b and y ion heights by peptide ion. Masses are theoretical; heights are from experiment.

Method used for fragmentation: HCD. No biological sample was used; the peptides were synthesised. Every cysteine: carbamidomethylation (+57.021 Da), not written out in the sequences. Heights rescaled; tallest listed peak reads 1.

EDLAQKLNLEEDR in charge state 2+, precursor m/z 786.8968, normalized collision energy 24
175.119, 0.25 = y1
290.146, 0.12 = y2
429.198, 0.12 = b4
557.257, 0.12 = b5
664.862, 1.00 = y11^2
722.376, 0.25 = y12^2
775.358, 0.25 = y6
888.442, 0.38 = y7
1016.537, 0.38 = y8
1144.596, 0.25 = y9

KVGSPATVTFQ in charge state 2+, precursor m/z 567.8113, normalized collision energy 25
147.076, 1.00 = y1
285.192, 0.01 = b3
294.145, 0.38 = y2
372.224, 0.10 = b4
395.193, 0.13 = y3
421.243, 0.07 = b9^2
494.261, 0.09 = y4
494.777, 0.05 = b10^2
540.314, 0.05 = b6
595.309, 0.02 = y5
641.362, 0.08 = b7
740.430, 0.35 = b8
763.398, 0.10 = y7
841.478, 0.48 = b9
988.546, 0.69 = b10

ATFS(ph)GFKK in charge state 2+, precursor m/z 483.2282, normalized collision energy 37
147.113, 1.00 = y1
173.092, 0.46 = b2
275.208, 0.42 = y2
422.276, 0.09 = y3
479.298, 0.19 = y4
646.296, 0.08 = y5

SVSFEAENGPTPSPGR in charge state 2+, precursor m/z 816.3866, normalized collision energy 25
175.119, 0.04 = y1
187.108, 0.17 = b2
274.140, 0.13 = b3
329.193, 0.88 = y3
421.208, 0.05 = b4
513.278, 1.00 = y5
550.251, 0.07 = b5
679.820, 0.07 = y13^2
711.378, 0.46 = y7
723.336, 0.39 = y14^2
750.330, 0.05 = b7
768.400, 0.69 = y8
864.373, 0.18 = b8
882.443, 0.42 = y9
921.395, 0.06 = b9
1011.485, 0.48 = y10
1082.522, 0.52 = y11
1119.495, 0.18 = b11
1211.565, 0.30 = y12
1303.580, 0.17 = b13
1445.666, 0.08 = y14

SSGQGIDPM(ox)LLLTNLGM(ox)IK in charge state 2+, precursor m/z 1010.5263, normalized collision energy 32
147.113, 0.07 = y1
175.071, 0.29 = b2
232.093, 0.07 = b3
260.197, 0.09 = y2
360.151, 0.32 = b4
407.232, 0.07 = y3
417.173, 0.36 = b5
464.254, 0.41 = y4
530.257, 0.22 = b6
577.338, 0.20 = y5
645.284, 0.36 = b7
688.388, 0.57 = y12^2
691.381, 0.38 = y6
745.901, 0.04 = y13^2
792.428, 0.78 = y7
889.372, 0.07 = b9
905.512, 0.74 = y8
923.494, 0.06 = y17^2
1002.456, 0.09 = b10
1018.597, 0.49 = y9
1115.540, 0.09 = b11
1131.681, 0.30 = y10
1228.624, 0.04 = b12
1278.716, 0.06 = y11
1375.769, 1.00 = y12
1490.796, 0.51 = y13
1603.880, 0.06 = y14
1660.901, 0.10 = y15

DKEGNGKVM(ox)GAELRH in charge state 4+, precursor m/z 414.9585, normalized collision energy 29
156.077, 0.37 = y1
213.135, 0.41 = y3^2
244.129, 0.14 = b2
272.622, 0.01 = b5^2
277.656, 0.07 = y4^2
310.160, 0.02 = y8^3
312.178, 0.18 = y2
313.174, 0.07 = y5^2
325.824, 0.03 = b9^3
341.685, 0.12 = y6^2
344.831, 0.02 = b10^3
352.859, 0.01 = y9^3
365.180, 0.01 = b7^2
371.866, 0.06 = y10^3
373.172, 0.12 = b3
409.880, 0.04 = y11^3
414.714, 0.09 = b8^2
415.203, 1.00 = y7^2
425.262, 0.46 = y3
428.887, 0.10 = y12^3
430.193, 0.05 = b4
464.737, 0.22 = y8^2
471.902, 0.04 = y13^3
501.252, 0.07 = b14^3
514.600, 0.05 = y14^3
516.743, 0.18 = b10^2
528.785, 0.06 = y9^2
544.236, 0.03 = b5
552.261, 0.02 = b11^2
554.305, 0.56 = y4
557.295, 0.22 = y10^2
601.258, 0.03 = b6
614.317, 0.07 = y11^2
616.782, 0.03 = b12^2
625.342, 0.06 = y5
642.828, 0.07 = y12^2
682.363, 0.27 = y6
729.353, 0.04 = b7
829.398, 0.04 = y7
928.467, 0.02 = y8

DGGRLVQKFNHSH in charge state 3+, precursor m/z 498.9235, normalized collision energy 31
156.077, 0.22 = y1
173.056, 0.01 = b2
243.109, 0.09 = y2
321.143, 0.05 = y5^2
363.698, 0.01 = b7^2
380.168, 0.05 = y3
385.191, 0.04 = y6^2
386.178, 0.03 = b4
494.211, 0.08 = y4
499.262, 1.00 = b5
501.280, 0.05 = b9^2
558.301, 0.01 = b10^2
598.331, 0.19 = b6
626.831, 0.10 = b11^2
641.279, 0.14 = y5
670.347, 0.13 = b12^2
690.368, 0.02 = y12^2
726.389, 0.15 = b7
769.374, 0.06 = y6
854.484, 0.04 = b8

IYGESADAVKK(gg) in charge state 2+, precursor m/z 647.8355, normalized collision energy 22
261.156, 0.12 = y1
277.155, 0.34 = b2
334.176, 0.11 = b3
389.251, 0.16 = y2
463.219, 0.12 = b4
488.319, 0.05 = y3
509.762, 0.10 = y9^2
550.251, 0.03 = b5
559.356, 0.07 = y4
591.293, 0.36 = y10^2
621.288, 0.06 = b6
674.383, 0.21 = y5
736.315, 0.03 = b7
745.420, 0.18 = y6
807.352, 0.05 = b8
832.452, 0.38 = y7
906.420, 0.10 = b9
961.495, 0.09 = y8
1018.516, 1.00 = y9
1034.515, 0.05 = b10
1181.580, 0.10 = y10

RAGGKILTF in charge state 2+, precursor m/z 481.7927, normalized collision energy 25
166.086, 0.18 = y1
267.134, 0.98 = y2
292.187, 0.12 = b6^2
342.188, 0.01 = b4
348.729, 0.39 = b7^2
380.218, 0.09 = y3
399.253, 0.91 = b8^2
470.283, 0.26 = b5
583.367, 0.55 = b6
621.397, 0.01 = y5
696.452, 1.00 = b7
797.499, 0.05 = b8
806.477, 0.02 = y8

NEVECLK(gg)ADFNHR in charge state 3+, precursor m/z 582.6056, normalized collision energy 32
175.119, 0.19 = y1
244.093, 0.48 = b2
287.148, 0.06 = y4^2
312.178, 0.12 = y2
343.161, 0.14 = b3
380.180, 0.06 = y6^2
426.221, 0.16 = y3
472.204, 0.03 = b4
501.249, 0.21 = y7^2
557.791, 0.15 = y8^2
573.289, 0.44 = y4
637.807, 0.34 = y9^2
688.316, 0.40 = y5
702.328, 0.37 = y10^2
751.862, 0.34 = y11^2
759.353, 1.00 = y6
786.349, 0.03 = b12^2
816.383, 0.07 = y12^2
1001.491, 0.39 = y7
1114.575, 0.10 = y8
1274.606, 0.08 = y9

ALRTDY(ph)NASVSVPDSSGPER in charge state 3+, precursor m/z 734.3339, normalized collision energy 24
422.693, 0.33 = y8^2
457.692, 0.02 = b7^2
458.236, 0.02 = y4
472.228, 0.03 = y9^2
493.211, 0.05 = b8^2
536.727, 0.09 = b9^2
545.268, 0.02 = y5
586.261, 0.05 = b10^2
629.777, 0.08 = b11^2
632.300, 0.05 = y6
679.311, 0.02 = b12^2
747.327, 0.02 = y7
844.380, 1.00 = y8
914.377, 0.01 = b7
943.448, 0.04 = y9
985.414, 0.07 = b8
1030.480, 0.13 = y10
1072.446, 0.05 = b9
1129.548, 0.02 = y11
1171.514, 0.03 = b10
1258.546, 0.03 = b11
1357.615, 0.06 = b12

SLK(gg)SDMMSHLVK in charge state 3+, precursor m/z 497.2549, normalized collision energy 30
147.113, 0.45 = y1
201.123, 0.42 = b2
246.181, 0.21 = y2
248.666, 0.07 = y4^2
292.182, 0.11 = y5^2
357.702, 0.07 = y6^2
359.265, 0.18 = y3
423.222, 0.21 = y7^2
443.261, 0.41 = b3
480.736, 0.09 = y8^2
496.324, 0.16 = y4
524.252, 0.42 = y9^2
566.250, 0.07 = b9^2
583.356, 0.78 = y5
622.792, 0.07 = b10^2
645.320, 1.00 = b5
701.863, 0.06 = y11^2
714.397, 0.45 = y6
776.361, 0.15 = b6
845.437, 0.21 = y7
960.464, 0.16 = y8
1047.496, 0.21 = y9